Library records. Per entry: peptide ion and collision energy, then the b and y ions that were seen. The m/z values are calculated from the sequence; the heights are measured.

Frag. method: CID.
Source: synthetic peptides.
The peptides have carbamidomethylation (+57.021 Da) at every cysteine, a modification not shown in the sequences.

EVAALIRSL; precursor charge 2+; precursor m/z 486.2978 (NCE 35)
219.134;17 "y2"
229.118;12 "b2"
244.663;3 "y4++"
300.155;8 "b3"
301.205;2 "y5++"
336.724;4 "y6++"
371.193;13 "b4"
372.242;18 "y7++"
375.235;100 "y3"
377.235;2 "b7++"
420.751;26 "b8++"
421.777;8 "y8++"
597.361;13 "b6"
601.403;88 "y5"
672.440;23 "y6"
743.477;43 "y7"
753.462;19 "b7"
840.494;13 "b8"

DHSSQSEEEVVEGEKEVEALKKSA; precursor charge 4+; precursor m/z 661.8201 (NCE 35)
217.142;1 "y4++"
253.093;17 "b2"
305.182;5 "y3"
309.203;6 "y6++"
340.125;3 "b3"
368.220;3 "y10+++"
373.724;2 "y7++"
386.149;1 "b7++"
423.258;6 "y8++"
427.157;3 "b4"
430.242;4 "y12+++"
433.277;8 "y4"
450.670;4 "b8++"
473.256;4 "y13+++"
506.279;38 "y14+++"
515.191;11 "b9++"
539.302;11 "y15+++"
546.361;8 "y5"
551.827;10 "y10++"
555.216;17 "b5"
557.576;6 "b15+++"
564.726;7 "b10++"
582.316;8 "y16+++"
600.590;7 "b16+++"
614.260;8 "b11++"
616.348;11 "y11++"
617.398;31 "y6"
625.330;16 "y17+++"
633.613;25 "b17+++"
642.248;14 "b6"
644.859;26 "y12++"
676.627;1 "b18+++"
678.781;1 "b12++"
697.355;5 "y19+++"
700.306;21 "b19+++"
707.292;2 "b13++"
709.380;59 "y13++"
740.041;13 "y20+++"
746.441;9 "y7"
758.914;100 "y14++"
769.052;10 "y21+++"
771.290;14 "b7"
798.062;48 "y22+++"
808.449;41 "y15++"
823.398;12 "b22+++"
835.861;6 "b15++"
843.749;3 "y23+++"
845.509;3 "y8"
852.408;3 "b23+++"
872.970;30 "y16++"
900.333;26 "b8"
937.491;25 "y17++"
949.916;3 "b17++"
974.552;2 "y9"
1002.013;5 "y18++"
1014.437;7 "b18++"
1029.376;21 "b9"
1045.529;17 "y19++"
1049.956;1 "b19++"
1102.647;1 "y10"
1106.498;2 "b20++"
1109.558;2 "y20++"
1128.444;11 "b10"
1227.512;2 "b11"

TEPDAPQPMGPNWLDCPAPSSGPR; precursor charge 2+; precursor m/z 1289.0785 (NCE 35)
600.310;8 "y6"
739.326;4 "b7"
768.400;9 "y8"
919.919;6 "y17++"
928.431;20 "y9"
967.419;4 "b9"
1024.440;4 "b10"
1032.475;43 "y19++"
1043.458;7 "y10"
1067.994;23 "y20++"
1156.542;5 "y11"
1174.033;100 "y22++"
1235.536;2 "b12"
1342.621;3 "y12"
1421.615;2 "b13"
1534.699;3 "b14"
1553.717;6 "y14"
1610.738;12 "y15"
1649.726;7 "b15"
1809.757;3 "b16"
1838.831;21 "y17"
1977.847;3 "b18"

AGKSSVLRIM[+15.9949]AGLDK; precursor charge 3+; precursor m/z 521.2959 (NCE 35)
257.161;5 "b3"
262.140;5 "y2"
344.193;8 "b4"
375.224;2 "y3"
382.205;3 "y7++"
400.243;5 "b8++"
431.225;3 "b5"
432.245;3 "y4"
456.785;3 "b9++"
460.255;3 "y8++"
503.282;22 "y5"
530.293;6 "b6"
566.331;12 "y10++"
594.332;6 "b12++"
609.847;33 "y11++"
643.377;11 "b7"
650.874;11 "b13++"
653.363;100 "y12++"
708.387;28 "b14++"
717.411;25 "y13++"
745.922;6 "y14++"
763.402;2 "y7"
799.478;5 "b8"
912.562;2 "b9"